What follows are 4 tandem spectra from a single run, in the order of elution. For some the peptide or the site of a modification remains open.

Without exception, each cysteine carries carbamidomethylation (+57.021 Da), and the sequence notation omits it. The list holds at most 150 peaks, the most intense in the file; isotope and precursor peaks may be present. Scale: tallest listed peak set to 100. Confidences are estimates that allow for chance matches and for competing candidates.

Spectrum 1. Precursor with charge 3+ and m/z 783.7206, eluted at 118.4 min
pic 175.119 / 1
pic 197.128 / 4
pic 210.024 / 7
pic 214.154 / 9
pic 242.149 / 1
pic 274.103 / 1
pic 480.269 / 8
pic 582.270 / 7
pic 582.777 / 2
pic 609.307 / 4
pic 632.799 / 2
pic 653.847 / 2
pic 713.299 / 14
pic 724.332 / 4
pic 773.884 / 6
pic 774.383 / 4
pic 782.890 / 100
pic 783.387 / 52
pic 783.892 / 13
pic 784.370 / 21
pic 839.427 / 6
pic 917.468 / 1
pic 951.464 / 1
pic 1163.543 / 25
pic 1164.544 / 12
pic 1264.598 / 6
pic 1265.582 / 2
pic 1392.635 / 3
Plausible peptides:
1) QLSEGASLAVQTPDNLDEPAHR isolated at M+1 | 0.85
2) anything else | 0.15
From protein: Trans-aconitate methyltransferase (tam, Q88JV2) | Species: Pseudomonas putida
Peak annotations: 783.387 is p+++, 1163.543 is y10, 1164.544 is y10 isotope, 214.154 is a2, 480.269 is y4, 582.270 is y10++, 1264.598 is y11, 839.427 is b9-H2O, 724.332 is y6, 609.307 is y5, 1392.635 is y12, 582.777 is y10++ isotope, 632.799 is y11++, 917.468 is y17++, 175.119 is y1, 951.464 is y8, 242.149 is b2, 274.103 is internal SEG

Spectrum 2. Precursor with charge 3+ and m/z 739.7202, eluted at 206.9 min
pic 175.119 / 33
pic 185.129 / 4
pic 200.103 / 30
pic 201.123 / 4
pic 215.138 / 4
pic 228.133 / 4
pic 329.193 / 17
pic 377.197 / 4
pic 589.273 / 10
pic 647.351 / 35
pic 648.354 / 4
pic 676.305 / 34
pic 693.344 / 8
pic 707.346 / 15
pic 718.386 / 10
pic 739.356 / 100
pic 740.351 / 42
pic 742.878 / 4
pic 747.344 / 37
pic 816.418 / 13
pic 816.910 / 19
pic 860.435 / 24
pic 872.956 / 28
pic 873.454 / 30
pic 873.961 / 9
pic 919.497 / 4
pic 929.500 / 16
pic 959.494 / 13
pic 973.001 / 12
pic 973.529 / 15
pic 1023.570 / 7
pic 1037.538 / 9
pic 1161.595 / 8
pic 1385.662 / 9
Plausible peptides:
1) AAGASLLFVSHDQSLAPLFDR isolated at M+2 | 0.99
From protein: ABC efflux transporter, ATP-binding protein (PP_0507, Q88QI5) | Species: Pseudomonas putida
Peak annotations: 647.351 is y5, 175.119 is y1, 873.454 is y15++ isotope, 200.103 is b3, 872.956 is y15++, 929.500 is y16++, 816.418 is y14++, 973.001 is y17++, 718.386 is y6, 873.961 is y15++ 2nd isotope, 1385.662 is y12, 693.344 is y12++, 1161.595 is y10, 648.354 is y5 isotope, 185.129 is internal LA, 201.123 is internal SL, 742.878 is y13++

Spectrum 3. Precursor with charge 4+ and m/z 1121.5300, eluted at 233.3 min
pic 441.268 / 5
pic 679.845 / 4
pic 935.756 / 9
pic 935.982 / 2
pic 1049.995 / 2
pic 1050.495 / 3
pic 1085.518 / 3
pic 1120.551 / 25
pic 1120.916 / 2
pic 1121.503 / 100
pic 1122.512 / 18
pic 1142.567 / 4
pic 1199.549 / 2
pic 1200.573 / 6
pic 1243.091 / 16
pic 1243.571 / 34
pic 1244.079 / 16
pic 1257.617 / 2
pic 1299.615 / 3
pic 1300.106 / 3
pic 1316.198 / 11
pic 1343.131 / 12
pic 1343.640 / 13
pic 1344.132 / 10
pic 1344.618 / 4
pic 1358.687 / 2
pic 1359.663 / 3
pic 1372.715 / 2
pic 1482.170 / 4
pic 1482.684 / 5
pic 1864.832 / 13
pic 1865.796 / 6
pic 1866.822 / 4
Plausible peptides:
1) LIVDLMYEGGIANMNYSISNNAEYGEYVTGPEVINEESRK isolated at M+1 | 0.20
2) LIVDLMYEGGIANMN[+0.9840]YSISNNAEYGEYVTGPEVINEESRK | 0.20
3) LIVDLMYEGGIAN[+0.9840]MNYSISNNAEYGEYVTGPEVINEESRK | 0.15
4) anything else | 0.45
A deamidated peptide is hard to tell from a heavier isotope of the unmodified one.
Peak annotations for the leading candidate: 1343.640 is y24++ isotope, 1343.131 is y24++, 1344.132 is y24++ 2nd isotope, 441.268 is b4, 679.845 is y12++, 1300.106 is y23++ isotope, 1085.518 is y19++, 1299.615 is y23++, 1050.495 is y18++ isotope, 1199.549 is y21++, 1049.995 is y18++, 1358.687 is y12

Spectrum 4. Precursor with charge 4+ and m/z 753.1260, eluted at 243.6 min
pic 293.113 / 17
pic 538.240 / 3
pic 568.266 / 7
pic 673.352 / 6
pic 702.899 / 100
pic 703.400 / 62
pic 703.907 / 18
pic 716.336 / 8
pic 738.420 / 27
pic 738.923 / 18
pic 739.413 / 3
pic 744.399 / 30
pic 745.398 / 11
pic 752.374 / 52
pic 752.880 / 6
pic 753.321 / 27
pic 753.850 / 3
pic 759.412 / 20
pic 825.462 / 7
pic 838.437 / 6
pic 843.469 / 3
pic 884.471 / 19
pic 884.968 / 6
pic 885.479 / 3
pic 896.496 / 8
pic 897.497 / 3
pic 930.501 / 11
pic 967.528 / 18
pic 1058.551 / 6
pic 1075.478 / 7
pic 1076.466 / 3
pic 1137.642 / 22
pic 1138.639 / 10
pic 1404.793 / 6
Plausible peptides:
1) QLIDDMFETM[+15.9949]YEAPGIGLAATQVNVHK isolated at M+2 | 0.65
2) QLIDDM[+15.9949]FETMYEAPGIGLAATQVNVHK isolated at M+2 | 0.25
These differ only in where the modification sits.
From protein: Peptide deformylase 1 (def1, Q88RR1) | Species: Pseudomonas putida
Peak annotations for the leading candidate: 702.899 is y14++, 703.400 is y14++ isotope, 738.420 is y15++, 1137.642 is y11, 884.471 is y17++, 703.907 is y14++ 2nd isotope, 967.528 is y9, 738.923 is y15++ isotope, 293.113 is internal YE, 1138.639 is y11 isotope, 896.496 is y8, 716.336 is b6, 568.266 is b5-NH3, 825.462 is y7, 1075.478 is b9-H2O, 884.968 is y17++ isotope, 1404.793 is y14, 897.497 is y8 isotope, 1076.466 is b9-NH3

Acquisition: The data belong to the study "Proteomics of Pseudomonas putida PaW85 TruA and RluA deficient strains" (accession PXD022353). Organism: Pseudomonas putida KT2440. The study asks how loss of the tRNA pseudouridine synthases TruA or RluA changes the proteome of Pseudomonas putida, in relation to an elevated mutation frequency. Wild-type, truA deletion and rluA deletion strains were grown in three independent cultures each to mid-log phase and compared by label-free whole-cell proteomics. Conditions of this sample: strain: PaW85 (KT2440 isogenic); material: whole cells; genotype: rluA deletion; medium: M9 glucose + casamino acids; time: mid-log phase. Digestion protease: trypsin. Measurements were performed with LTQ Orbitrap XL as the instrument.